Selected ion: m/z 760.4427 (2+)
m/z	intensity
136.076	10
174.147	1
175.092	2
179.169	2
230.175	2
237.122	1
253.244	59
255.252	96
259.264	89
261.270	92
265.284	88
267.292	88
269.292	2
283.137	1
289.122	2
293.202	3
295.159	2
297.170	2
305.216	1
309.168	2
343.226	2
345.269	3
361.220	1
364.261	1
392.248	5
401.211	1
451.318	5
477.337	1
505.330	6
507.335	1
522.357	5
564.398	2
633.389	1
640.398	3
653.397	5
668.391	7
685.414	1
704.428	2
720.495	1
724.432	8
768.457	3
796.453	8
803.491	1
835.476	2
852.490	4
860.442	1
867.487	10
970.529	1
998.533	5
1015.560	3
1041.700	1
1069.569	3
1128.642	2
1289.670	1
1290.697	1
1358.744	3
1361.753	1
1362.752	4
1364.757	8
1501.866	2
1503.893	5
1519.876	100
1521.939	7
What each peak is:
y(1) +K(tmtpro) 451.32
y(2) +A 522.36
y(3) +M 653.40
y(4) +A 724.43
y(5) +Q 852.49
y(6) +Y 1015.56
y(7) +L 1128.64
b(1) +(tmtpro)-S 392.25
b(2) +L 505.33
b(3) +Y 668.39
b(4) +Q 796.45
b(5) +A 867.49
b(6) +M 998.53
b(7) +A 1069.57
y(5)-NH3 835.48
a(2) 477.34
a(3) 640.40
a(4) 768.46
a(6) 970.53
precursor 1519.88
imm. Y 136.08
intact tag 305.22
Best hit: (tmtpro)-SLYQAMAK(tmtpro) - 90%
PTMs: a TMTpro tag on the N-terminus and a TMTpro tag on K8
Chemical formula: C56[13C]14H116N12[15N]4O18S
Monoisotopic mass: 1518.8725 Da
Intensity explained: 25%
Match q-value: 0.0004
Termini: one end was not made by the enzyme
Residues whose order the peaks leave open: none

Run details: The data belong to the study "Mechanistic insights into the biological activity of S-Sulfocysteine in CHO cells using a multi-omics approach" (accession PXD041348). The sample was sourced from Cricetulus griseus. Recorded for this sample: run type: fraction series; strain: CHO-K1 GS; material: cells; extract: tryptic peptides, high pH reversed-phase fraction; fraction: fraction 4. Cleaved with trypsin. Spectra from timsTOF Pro.